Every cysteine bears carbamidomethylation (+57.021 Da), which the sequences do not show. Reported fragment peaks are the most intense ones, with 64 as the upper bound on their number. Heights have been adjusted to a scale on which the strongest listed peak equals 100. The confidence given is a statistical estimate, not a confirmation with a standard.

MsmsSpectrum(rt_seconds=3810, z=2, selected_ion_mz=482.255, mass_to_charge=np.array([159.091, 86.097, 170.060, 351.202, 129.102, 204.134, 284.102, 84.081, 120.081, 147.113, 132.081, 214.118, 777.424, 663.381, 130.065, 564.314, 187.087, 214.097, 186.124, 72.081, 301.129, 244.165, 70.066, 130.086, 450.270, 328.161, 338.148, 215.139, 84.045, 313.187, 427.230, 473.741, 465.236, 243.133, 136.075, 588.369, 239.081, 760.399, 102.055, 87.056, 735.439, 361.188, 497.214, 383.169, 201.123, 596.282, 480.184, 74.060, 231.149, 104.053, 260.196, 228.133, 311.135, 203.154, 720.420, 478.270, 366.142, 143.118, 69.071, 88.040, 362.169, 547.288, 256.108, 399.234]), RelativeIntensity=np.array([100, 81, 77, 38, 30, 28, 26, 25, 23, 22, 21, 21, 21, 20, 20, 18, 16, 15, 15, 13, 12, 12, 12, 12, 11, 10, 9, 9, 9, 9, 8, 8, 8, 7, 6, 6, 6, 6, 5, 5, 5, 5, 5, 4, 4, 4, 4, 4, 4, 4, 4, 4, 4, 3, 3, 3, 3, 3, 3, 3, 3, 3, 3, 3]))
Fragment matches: W immonium = 159.09, y3 = 351.20, y1-H2O = 129.10, y2 = 204.13, b2-NH3 = 284.10, K-NH3 immonium = 84.08, F immonium = 120.08, y1 = 147.11, internal NV = 214.12, y7 = 777.42, y6 = 663.38, y5 = 564.31, y2-H2O = 186.12, V immonium = 72.08, b2 = 301.13, y1-NH3 = 130.09, y4 = 450.27, internal NVN = 328.16, internal VNV = 313.19, internal NVNV = 427.23, p-NH3^2 = 473.74, y7-NH3 = 760.40, N immonium = 87.06, internal NVF = 361.19, b4-NH3 = 497.21, b3-NH3 = 383.17, b5-NH3 = 596.28, y5-NH3 = 547.29
Candidates:
#1 WNVNVFGK (near certain, 99%)
Elemental formula: C46H66N12O11
Theoretical neutral mass: 962.4974 Da
Backbone bonds with an ion: 7 of 7
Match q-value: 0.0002
Protein match: TonB-linked outer membrane receptor P92 (PBR_1253, D8DTK2)
Position in protein: 420-427
Measured neutral mass: 962.495 Da
Stretches of unproven order: none

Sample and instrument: The sample comes from Segatella baroniae B14. Prevotella bryantii B14 was grown anaerobically with or without monensin (ethanol vehicle control) and sampled over 72 h for label-free proteomics. The design compares monensin-treated and control cultures across time points, with triplicate cultures. Recorded for this sample: strain: B14; material: cells; medium: M2-B. Enzyme used for proteolysis: trypsin. The peptide ions were fragmented by HCD; the mass spectrometer was Q Exactive HF.